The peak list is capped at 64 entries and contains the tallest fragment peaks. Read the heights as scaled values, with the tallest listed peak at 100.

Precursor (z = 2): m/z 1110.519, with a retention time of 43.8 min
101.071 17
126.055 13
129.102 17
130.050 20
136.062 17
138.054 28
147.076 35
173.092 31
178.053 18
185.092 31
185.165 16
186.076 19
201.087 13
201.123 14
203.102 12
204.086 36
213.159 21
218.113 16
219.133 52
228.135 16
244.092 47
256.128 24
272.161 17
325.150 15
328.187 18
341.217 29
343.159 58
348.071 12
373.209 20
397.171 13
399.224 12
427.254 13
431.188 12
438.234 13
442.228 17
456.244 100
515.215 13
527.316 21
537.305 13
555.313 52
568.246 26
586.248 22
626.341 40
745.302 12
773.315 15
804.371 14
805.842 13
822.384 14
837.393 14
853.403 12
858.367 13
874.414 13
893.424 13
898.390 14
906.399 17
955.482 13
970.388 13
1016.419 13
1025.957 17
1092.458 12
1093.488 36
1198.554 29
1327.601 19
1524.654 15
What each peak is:
- b4, 456.24
- int(VQD), 343.16
- b5, 555.31
- y2, 219.13
- int(AGD), 244.09
- b6, 626.34
- b11, 1198.55
- b3, 341.22
- a5, 527.32
- b2, 213.16
- y4-H2O, 373.21
- b12, 1327.60
- int(VQDV), 442.23
- imm Q, 101.07
- y3-H2O, 272.16
- a2, 185.17
- y2-H2O, 201.12
- y9, 822.38
- y9-H2O, 804.37
- b4-H2O, 438.23
- b5-H2O, 537.31
- y10, 893.42
- b9, 955.48
Sequences that fit: {"LVQDVANNTNEEAGDGTTTATV": "90%"}
Molecular formula: C89H146N26O40
Calculated mass: 2219.0190 Da
Backbone bonds with an ion: 10 of 21
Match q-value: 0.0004
Protein match: 60 kDa heat shock protein, mitochondrial (Hspd1, P63038)
Location: 97-118
Species: Mus musculus
Precursor neutral mass: 2219.023 Da
Order not shown by the fragments: L1-V2, N7-T9, N10-E11, G14-A20, T21-V22

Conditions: The biological source of the sample is Mus musculus. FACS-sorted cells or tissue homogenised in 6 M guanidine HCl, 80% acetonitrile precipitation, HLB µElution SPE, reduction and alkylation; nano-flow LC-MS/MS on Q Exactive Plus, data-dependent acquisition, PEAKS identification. The samples were not digested with a protease.